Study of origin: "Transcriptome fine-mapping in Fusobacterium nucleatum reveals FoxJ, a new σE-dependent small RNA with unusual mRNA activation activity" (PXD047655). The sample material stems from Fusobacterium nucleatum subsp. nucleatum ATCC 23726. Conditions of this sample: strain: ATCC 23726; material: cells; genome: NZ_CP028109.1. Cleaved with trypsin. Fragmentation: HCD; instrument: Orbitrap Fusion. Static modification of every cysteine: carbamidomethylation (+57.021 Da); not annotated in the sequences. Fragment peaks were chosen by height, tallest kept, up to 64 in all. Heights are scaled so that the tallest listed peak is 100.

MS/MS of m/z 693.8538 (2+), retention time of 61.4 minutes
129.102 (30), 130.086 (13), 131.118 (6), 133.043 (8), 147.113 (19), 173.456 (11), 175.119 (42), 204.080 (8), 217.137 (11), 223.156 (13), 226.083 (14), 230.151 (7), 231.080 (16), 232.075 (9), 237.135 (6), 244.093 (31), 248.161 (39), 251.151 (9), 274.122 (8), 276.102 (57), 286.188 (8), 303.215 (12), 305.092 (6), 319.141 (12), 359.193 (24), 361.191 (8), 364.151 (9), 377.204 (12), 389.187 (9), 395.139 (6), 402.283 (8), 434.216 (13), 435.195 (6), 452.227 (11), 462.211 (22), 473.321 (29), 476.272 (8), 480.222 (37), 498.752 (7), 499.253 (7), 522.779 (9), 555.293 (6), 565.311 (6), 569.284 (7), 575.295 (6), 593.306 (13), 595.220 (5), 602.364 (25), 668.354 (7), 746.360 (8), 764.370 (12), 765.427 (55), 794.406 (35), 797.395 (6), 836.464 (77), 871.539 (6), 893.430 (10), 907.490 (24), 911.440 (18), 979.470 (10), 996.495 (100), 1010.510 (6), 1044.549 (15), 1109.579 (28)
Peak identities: y1 = 147.113, y2 = 248.161, y3 = 377.204, y4 = 476.272, y7 = 794.406, y8 = 907.490, y9 = 1044.549, y9^2 = 522.779, b2 = 244.093, b4 = 480.222, b5 = 593.306, b7 = 764.370, b8 = 911.440, b9 = 1010.510, y1-H2O = 129.102, y1-NH3 = 130.086, y2-H2O = 230.151, y3-H2O = 359.193, b2-H2O = 226.083, b4-H2O = 462.211, b5-H2O = 575.295, b7-H2O = 746.360, b8-H2O = 893.430, a4 = 452.227, a5 = 565.311, int(GNF) = 319.141, int(NFV) = 361.191
Interpretation: ENVHIGNFVETK (confidence 0.99)
Mods: none; Calculated monoisotopic mass: 1385.6939 Da; Explained intensity: 41%; Backbone bonds with an ion: 9 of 11; Protein: Bifunctional protein GlmU (glmU, Q8RHM3); Protein's organism: Fusobacterium nucleatum; Order not shown by the fragments: E1-N2, G6-N7
Further peaks fit a co-eluting peptide: SGMLCAYEAVKR (2+), giving y1 = 175.119, b3 = 276.102, y2 = 303.215, b4 = 389.187, y3 = 402.283, y4 = 473.321, y5 = 602.364, y6 = 765.427, y7 = 836.464, y8 = 996.495, y9 = 1109.579